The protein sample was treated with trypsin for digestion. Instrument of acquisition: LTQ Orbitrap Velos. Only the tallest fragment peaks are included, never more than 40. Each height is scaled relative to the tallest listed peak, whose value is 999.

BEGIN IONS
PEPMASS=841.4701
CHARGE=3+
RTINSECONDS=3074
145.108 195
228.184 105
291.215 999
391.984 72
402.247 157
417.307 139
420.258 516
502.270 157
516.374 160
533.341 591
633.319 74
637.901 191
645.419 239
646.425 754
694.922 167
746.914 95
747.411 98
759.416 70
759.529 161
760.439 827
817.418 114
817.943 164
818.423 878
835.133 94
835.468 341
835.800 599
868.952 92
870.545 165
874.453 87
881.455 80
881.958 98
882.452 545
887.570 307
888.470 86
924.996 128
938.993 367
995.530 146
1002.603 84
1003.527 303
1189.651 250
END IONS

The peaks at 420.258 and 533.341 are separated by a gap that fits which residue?
The step is 113.083; leucine or isoleucine (L/I) has residue mass 113.084 and matches it.

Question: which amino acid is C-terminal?
Lysine, K.

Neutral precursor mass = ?
2521.388 Da, found by subtracting 1.00728 from the m/z and multiplying the difference by 3.

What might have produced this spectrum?
* [+144.1021]-K[+144.1021]VENEDMNK[+144.1021]DQILLEK[+144.1021]: confident

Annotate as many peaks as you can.
145.108 (intact tag), 291.215 (y1), 402.247 (y2-H2O), 417.307 (b1), 420.258 (y2), 502.270 (b6++), 516.374 (b2), 533.341 (y3), 633.319 (int(DMNK[+144.1021])), 637.901 (y8++), 645.419 (b3), 646.425 (y4), 694.922 (y9++), 760.439 (y10++), 818.423 (b10++), 835.468 (prec-H2O+++), 835.800 (prec-NH3+++), 870.545 (y6-NH3), 882.452 (b11++), 887.570 (y6), 938.993 (b12++), 995.530 (b13++), 1002.603 (y7), 1003.527 (b6)